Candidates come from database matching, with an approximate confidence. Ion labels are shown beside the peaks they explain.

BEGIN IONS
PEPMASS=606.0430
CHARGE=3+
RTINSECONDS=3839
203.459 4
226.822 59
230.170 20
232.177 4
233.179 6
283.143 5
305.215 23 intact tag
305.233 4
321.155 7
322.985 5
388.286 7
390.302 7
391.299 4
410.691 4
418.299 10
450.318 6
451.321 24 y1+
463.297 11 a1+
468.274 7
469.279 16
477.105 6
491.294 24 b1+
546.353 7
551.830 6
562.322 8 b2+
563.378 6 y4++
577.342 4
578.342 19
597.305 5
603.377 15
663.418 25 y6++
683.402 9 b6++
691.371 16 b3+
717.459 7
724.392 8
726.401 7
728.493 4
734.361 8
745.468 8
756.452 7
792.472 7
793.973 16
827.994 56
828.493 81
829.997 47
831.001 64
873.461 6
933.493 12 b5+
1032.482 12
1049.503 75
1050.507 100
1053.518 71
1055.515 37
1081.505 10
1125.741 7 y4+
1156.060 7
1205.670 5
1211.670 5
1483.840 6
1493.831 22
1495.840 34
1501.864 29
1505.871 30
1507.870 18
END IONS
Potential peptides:
1. [TMTpro]-WAELEK[TMTpro]K[TMTpro], high, 90%
Modified residues: a TMTpro tag on the N-terminus, a TMTpro tag on K6 and a TMTpro tag on K7
Molecular formula: C66[13C]21H141N13[15N]6O21
Precursor error: -0.2 ppm
Protein match: ABC transporter ATP-binding protein (Bd0995, Q6MP69)
Residues: 592-598
Species: Bdellovibrio bacteriovorus
Residues whose order the peaks leave open: L4-E5

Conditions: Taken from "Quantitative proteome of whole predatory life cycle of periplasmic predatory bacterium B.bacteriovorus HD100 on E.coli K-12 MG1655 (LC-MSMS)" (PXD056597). The sample derives from Bdellovibrio bacteriovorus HD100. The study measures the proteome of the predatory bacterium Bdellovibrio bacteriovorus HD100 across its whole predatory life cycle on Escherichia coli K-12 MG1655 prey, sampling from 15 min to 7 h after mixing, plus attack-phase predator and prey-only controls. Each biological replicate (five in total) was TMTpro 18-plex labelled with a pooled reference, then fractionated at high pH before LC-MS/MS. Cell pellets boiled in SDS/DTT, SP3 cleanup, trypsin digestion, TMTpro 18-plex labelling with pooled reference, high-pH reversed-phase prefractionation into 9 pools, nano-LC C18 DDA on Orbitrap with HCD. Experimental condition: strain: HD100 and K-12 MG1655; material: cell pellet; genotype: wild type; medium: Ca/HEPES buffer. For digestion, trypsin was used. The experiment used Orbitrap Fusion Lumos as its mass spectrometer.